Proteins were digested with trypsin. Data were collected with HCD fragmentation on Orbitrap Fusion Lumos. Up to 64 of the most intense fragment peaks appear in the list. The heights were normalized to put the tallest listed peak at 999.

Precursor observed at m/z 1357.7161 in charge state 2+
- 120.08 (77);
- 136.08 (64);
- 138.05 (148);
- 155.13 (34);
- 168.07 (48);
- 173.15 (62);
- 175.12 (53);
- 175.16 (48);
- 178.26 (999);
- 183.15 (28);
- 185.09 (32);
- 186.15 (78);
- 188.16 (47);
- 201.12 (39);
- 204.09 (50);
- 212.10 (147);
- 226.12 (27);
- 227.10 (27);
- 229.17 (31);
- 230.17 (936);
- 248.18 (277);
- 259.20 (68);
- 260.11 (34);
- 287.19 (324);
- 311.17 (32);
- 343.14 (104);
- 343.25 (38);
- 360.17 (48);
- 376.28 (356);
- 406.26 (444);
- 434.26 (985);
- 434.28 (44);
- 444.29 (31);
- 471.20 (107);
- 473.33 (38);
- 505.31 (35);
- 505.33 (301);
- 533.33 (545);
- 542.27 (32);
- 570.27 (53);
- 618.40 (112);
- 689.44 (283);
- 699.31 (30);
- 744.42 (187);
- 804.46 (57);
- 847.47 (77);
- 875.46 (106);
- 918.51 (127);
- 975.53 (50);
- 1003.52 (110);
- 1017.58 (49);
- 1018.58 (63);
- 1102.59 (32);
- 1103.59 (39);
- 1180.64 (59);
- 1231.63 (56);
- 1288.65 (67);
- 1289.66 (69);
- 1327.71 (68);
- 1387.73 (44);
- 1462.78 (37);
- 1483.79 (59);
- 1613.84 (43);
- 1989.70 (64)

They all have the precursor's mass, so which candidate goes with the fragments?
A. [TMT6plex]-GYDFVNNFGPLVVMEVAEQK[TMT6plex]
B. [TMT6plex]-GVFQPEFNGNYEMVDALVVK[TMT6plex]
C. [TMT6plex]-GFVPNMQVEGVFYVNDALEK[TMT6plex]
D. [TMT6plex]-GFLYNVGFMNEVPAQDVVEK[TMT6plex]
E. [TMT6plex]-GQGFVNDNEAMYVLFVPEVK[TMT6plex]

Result: C, [TMT6plex]-GFVPNMQVEGVFYVNDALEK[TMT6plex]. b and y ions matched in the spectrum: 2 for A, 3 for B, 20 for C, 5 for D and 2 for E.

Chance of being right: 0.99
Ion assignments: b2 = 434.26, cleaved tag = 230.17, b3 = 533.33, a2 = 406.26, y1 = 376.28, b1 = 287.19, a3 = 505.33, y4 = 689.44, b5 = 744.42, internal PN = 212.10, y6 = 918.51, y3 = 618.40, b7 = 1003.52, internal PNMQ = 471.20, b6 = 875.46, internal PNM = 343.14, imm(F) = 120.08, a6 = 847.47, b10 isotope = 1289.66, y9 = 1327.71, a1 = 259.20, b10 = 1288.65, imm(Y) = 136.08, y7 isotope = 1018.58, y8 = 1180.64, y11 = 1483.79, y5 = 804.46, b9 = 1231.63, internal PNMQV = 570.27, a7 = 975.53, y7 = 1017.58, b11 = 1387.73, b8 isotope = 1103.59, y2 = 505.31, internal MQ = 260.11, internal VPN = 311.17, b8 = 1102.59, internal PNMQVE = 699.31